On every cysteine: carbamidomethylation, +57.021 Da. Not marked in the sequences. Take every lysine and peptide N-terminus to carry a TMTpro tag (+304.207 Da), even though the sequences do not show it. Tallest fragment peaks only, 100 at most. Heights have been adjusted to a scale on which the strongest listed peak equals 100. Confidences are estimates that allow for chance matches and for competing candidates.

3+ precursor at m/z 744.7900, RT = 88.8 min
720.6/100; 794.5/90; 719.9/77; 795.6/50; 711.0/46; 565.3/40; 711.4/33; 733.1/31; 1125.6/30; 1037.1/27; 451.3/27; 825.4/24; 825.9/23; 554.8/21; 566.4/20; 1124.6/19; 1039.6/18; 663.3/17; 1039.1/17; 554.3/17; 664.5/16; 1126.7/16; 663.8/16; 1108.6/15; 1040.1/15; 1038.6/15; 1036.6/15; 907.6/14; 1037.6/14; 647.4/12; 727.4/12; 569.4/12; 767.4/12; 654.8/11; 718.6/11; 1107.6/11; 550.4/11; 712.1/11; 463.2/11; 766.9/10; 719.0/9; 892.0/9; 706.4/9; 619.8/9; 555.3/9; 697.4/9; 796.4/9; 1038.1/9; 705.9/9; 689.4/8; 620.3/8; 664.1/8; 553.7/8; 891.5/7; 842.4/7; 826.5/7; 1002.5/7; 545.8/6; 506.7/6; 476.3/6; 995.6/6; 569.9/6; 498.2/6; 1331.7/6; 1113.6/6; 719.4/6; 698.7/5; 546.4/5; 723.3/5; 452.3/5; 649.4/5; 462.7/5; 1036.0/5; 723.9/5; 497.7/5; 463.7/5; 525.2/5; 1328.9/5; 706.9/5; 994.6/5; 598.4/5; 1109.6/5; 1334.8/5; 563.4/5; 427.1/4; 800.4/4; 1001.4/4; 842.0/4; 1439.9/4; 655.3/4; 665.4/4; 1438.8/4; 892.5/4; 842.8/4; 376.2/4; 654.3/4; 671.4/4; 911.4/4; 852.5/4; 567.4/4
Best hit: DKVWTSLPFVK
Conf.: 0.99
Modifications: only the fixed ones
Formula: C88[13C]21H173N17[15N]6O25
Mass error: -0.8 ppm
Explained intensity: 31%
Backbone bonds with an ion: 9 of 10
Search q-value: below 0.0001
Observed mass: 2231.348 Da
Peak identities: y1 = 451.3, y1 M+1 = 452.3, b3^2 = 476.3, y6^2 = 497.7, y2 = 550.4, b4^2 = 569.4, b5^2 = 619.8, b6^2 = 663.3, y3 = 697.4, b7-H2O^2 = 711.0, b7^2 = 719.9, y4 = 794.5, y4 M+1 = 795.6, b9^2 = 842.0, b2 = 852.5, b10^2 = 892.0, y5 = 907.6, y6 = 994.6, b7 = 1438.8, b7 M+1 = 1439.9

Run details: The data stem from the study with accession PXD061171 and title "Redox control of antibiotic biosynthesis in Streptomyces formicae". The origin of the sample is Streptomyces formicae. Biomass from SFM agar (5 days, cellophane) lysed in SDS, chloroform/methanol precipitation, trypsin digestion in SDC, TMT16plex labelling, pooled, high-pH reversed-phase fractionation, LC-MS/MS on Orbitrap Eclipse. Experimental condition: material: whole-cell biomass; medium: SFM agar; time: 5 days growth. Enzyme: trypsin. MS2 spectra: CID, acquired on Orbitrap Eclipse. MS2 resolution: low (0.5 m/z tolerance).